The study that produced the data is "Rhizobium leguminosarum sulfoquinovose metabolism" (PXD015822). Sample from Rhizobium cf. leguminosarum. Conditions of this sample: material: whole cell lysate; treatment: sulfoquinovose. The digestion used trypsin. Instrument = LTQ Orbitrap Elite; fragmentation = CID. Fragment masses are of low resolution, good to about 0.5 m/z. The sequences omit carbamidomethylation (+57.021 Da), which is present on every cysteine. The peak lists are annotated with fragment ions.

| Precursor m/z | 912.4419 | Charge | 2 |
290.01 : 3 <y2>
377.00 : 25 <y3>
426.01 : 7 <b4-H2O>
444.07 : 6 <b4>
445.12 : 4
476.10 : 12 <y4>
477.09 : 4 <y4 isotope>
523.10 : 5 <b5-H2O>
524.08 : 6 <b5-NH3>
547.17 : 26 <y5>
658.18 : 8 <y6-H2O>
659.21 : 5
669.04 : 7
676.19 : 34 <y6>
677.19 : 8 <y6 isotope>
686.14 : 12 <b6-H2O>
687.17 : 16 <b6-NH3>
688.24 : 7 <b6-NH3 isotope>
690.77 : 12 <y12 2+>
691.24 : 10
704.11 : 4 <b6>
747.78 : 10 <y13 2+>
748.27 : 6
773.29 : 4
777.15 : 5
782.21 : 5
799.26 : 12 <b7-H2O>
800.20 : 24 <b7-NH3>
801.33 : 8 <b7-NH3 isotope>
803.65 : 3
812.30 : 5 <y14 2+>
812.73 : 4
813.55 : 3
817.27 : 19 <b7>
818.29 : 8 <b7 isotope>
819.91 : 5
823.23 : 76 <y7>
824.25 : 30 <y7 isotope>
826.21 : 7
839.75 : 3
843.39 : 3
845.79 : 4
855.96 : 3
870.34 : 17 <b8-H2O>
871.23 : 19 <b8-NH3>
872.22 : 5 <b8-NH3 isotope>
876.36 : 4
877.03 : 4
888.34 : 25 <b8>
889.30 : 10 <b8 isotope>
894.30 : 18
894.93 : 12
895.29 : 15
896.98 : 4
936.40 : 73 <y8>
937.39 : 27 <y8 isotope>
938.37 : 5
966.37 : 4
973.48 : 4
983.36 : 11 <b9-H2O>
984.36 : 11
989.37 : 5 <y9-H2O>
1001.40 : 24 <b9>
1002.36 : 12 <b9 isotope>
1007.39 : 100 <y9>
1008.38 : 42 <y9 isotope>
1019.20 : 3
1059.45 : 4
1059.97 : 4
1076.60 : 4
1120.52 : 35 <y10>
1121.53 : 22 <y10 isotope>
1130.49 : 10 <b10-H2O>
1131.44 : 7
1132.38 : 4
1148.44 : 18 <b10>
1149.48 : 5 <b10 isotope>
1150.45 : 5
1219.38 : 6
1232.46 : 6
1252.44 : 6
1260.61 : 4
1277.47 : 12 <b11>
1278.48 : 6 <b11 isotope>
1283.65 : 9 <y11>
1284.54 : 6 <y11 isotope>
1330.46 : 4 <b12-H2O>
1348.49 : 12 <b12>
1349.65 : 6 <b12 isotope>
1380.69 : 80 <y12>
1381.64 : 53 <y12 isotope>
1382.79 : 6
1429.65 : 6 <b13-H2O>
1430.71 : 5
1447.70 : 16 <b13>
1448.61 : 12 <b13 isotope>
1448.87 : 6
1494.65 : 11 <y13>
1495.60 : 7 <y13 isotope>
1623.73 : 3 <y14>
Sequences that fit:
#1 EAENPYLALFEAVSDR - confident
Mods: none | Molecular formula: C81H122N20O28 | Mass error: -2.5 ppm | Matched intensity: 82% | Bond coverage: 13 of 15 | Measured neutral mass: 1822.869 Da | Stretches of unproven order: E1-A2, D15-R16